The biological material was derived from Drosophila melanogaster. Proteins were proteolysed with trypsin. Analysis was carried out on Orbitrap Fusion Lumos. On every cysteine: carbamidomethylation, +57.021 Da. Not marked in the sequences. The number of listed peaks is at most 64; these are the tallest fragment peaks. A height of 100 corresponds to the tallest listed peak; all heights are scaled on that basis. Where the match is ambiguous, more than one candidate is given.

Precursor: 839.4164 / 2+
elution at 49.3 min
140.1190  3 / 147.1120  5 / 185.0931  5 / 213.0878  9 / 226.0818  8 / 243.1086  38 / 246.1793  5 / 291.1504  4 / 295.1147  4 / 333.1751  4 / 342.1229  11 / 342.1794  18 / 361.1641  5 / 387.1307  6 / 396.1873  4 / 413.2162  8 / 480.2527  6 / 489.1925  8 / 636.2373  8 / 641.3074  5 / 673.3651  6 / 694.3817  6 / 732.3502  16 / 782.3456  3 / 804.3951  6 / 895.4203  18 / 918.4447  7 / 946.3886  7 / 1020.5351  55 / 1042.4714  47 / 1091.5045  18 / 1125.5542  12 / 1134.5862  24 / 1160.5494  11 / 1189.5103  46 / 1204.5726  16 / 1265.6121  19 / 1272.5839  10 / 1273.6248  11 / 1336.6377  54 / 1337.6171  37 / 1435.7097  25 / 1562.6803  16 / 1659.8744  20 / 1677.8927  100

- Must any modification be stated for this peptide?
  No, none to report.

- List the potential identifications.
  NQVAMNPTQTIFDAK 0.99

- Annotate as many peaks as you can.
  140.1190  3 unknown / 147.1120  5 y1 / 185.0931  5 unknown / 213.0878  9 unknown / 226.0818  8 b2-17 / 243.1086  38 b2 / 246.1793  5 unknown / 291.1504  4 unknown / 295.1147  4 unknown / 333.1751  4 y3 / 342.1229  11 unknown / 342.1794  18 b3 / 361.1641  5 unknown / 387.1307  6 unknown / 396.1873  4 b4-17 / 413.2162  8 b4 / 480.2527  6 y4 / 489.1925  8 unknown / 636.2373  8 unknown / 641.3074  5 unknown / 673.3651  6 unknown / 694.3817  6 y6 / 732.3502  16 unknown / 782.3456  3 unknown / 804.3951  6 unknown / 895.4203  18 unknown / 918.4447  7 unknown / 946.3886  7 unknown / 1020.5351  55 y9 / 1042.4714  47 unknown / 1091.5045  18 unknown / 1125.5542  12 unknown / 1134.5862  24 y10 / 1160.5494  11 unknown / 1189.5103  46 unknown / 1204.5726  16 unknown / 1265.6121  19 y11 / 1272.5839  10 unknown / 1273.6248  11 unknown / 1336.6377  54 y12 / 1337.6171  37 unknown / 1435.7097  25 y13 / 1562.6803  16 unknown / 1659.8744  20 unknown / 1677.8927  100 unknown
Looks chimeric with: DPEFM(ox)FYNENEVK, 2+, precursor 839.36. Ions: b2 (213.0878), y2 (246.1793), b5 (636.2373), y6 (732.3502), y7 (895.4203), y12 (1562.6803)